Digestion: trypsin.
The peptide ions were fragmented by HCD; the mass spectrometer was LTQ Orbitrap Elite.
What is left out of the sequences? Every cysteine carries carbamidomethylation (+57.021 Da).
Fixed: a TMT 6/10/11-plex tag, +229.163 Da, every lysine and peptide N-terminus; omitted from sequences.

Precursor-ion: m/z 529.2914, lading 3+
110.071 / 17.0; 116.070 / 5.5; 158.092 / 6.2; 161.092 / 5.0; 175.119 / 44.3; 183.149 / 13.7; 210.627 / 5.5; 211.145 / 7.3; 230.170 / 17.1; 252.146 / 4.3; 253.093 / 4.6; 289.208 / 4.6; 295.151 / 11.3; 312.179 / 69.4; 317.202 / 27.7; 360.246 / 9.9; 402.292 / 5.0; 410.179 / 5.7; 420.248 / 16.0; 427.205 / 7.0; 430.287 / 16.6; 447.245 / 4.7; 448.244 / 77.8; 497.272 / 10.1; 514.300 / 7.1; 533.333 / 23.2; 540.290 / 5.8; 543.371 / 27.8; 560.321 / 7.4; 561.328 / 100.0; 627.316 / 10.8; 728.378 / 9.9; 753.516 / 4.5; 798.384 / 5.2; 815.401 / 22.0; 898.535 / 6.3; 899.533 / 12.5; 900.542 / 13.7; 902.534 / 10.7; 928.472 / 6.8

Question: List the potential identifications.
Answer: SMLPLSTSLDHR
Posterior probability: 0.99
Alternatives: -

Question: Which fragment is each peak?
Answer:
110.071: imm H
158.092: y1-NH3
175.119: y1
183.149: internal LP-CO
211.145: internal LP
230.170: tag ion
253.093: internal DH
289.208: a1
295.151: y2-NH3
312.179: y2
317.202: b1
410.179: y3-NH3
420.248: a2
427.205: y3
448.244: b2
533.333: a3
540.290: y4
561.328: b3
627.316: y5
815.401: y7